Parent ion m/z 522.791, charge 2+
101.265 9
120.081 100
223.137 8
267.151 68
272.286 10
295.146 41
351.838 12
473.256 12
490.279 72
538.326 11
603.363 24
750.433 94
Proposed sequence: FFFLPAFR
How sure: 90%
Runners-up: n/a
Explained intensity: 89%
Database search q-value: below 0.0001
Protein match: ATPase involved in chromosome partitioning (DEACI_0310, A0A8S0W5B9)
Protein positions: 228-235
Neutral mass: 1043.567 Da
Fragment ions: 120.08 is F immonium, 267.15 is a2, 295.15 is b2, 473.26 is y4-NH3, 490.28 is y4, 603.36 is y5, 750.43 is y6

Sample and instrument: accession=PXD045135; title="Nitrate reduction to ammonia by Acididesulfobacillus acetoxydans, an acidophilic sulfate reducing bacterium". The sample analysed here came from Acididesulfobacillus acetoxydans. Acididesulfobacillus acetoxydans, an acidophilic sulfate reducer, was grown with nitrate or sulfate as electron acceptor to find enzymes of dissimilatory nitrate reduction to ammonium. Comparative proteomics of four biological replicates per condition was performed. Proteins were proteolysed with trypsin. How were the spectra acquired? On Orbitrap Exploris 480, using HCD.